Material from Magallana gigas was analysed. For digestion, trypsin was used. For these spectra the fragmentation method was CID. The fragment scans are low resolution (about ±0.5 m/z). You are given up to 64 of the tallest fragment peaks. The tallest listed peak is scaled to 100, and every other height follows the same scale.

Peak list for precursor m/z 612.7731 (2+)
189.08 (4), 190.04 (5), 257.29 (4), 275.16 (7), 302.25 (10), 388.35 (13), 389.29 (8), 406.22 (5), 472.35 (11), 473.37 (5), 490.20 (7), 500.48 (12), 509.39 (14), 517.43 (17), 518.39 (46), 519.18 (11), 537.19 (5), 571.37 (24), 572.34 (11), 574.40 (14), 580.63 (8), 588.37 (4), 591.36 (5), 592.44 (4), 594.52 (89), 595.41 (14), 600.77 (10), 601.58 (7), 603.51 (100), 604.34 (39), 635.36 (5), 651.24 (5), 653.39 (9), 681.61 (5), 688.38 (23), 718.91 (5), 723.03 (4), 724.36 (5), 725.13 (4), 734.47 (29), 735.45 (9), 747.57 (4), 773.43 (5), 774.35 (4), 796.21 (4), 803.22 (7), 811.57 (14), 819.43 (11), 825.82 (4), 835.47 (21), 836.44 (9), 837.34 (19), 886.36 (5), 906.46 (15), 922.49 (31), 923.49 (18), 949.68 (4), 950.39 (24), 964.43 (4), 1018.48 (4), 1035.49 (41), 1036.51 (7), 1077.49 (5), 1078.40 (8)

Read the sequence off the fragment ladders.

The precursor ion (m/z 612.7731, charge 2+) has a neutral mass of 1223.532 Da.

y ladder as read from the C-terminus, with water plus a proton (19.018) as the base:
y2 275.16: +256.14 = a gap consistent with K/Q + K/Q
y3 388.35: +113.19 = L/I
y4 574.40: +186.05 = W
y5 688.38: +113.98 = N
y6 819.43: +131.05 = M
y7 906.46: +87.03 = S
y8 1035.49: +129.03 = E
MH+ - last y ion: 189.05 = a stretch that the mass alone does not identify

b-ion series, N-terminus onward, starting at 1.007 (a proton):
b 190.04: +189.03 = a stretch that the mass alone does not identify
b 406.22: +216.18 = possibly D + T, or E + S
b 537.19: +130.97 = M
b 651.24: +114.05 = N
b 837.34: +186.10 = W
b 950.39: +113.05 = L/I
b 1078.40: +128.01 = K/Q
Subtracting water and the last b ion from MH+: 128.13 = K/Q

These steps get as far as {189.03}ESMNWL(K/Q)(K/Q), leaving the gaps open. L stands for leucine or isoleucine, which have the same mass.

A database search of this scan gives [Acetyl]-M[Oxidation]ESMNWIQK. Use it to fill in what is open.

Gap 189.03 -> [Acetyl]-M[Oxidation] (189.046)
The whole peptide comes to 1223.531 Da, against 1223.532 measured.

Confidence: 99%
Matched peaks: precursor-H2O^2 (603.51); y(8)^2 (518.39); y(8) (1035.49); b(7) (950.39); y(5) (688.38); b(6) (837.34); y(7) (906.46); y(8)-H2O^2 (509.39); y(4) (574.40); y(3) (388.35); y(6) (819.43); b(8) (1078.40); y(8) iso1 (1036.51); y(2) (275.16); b(3) (406.22); b(4) (537.19); b(5) (651.24); b(1) (190.04); y(8)-NH3 (1018.48)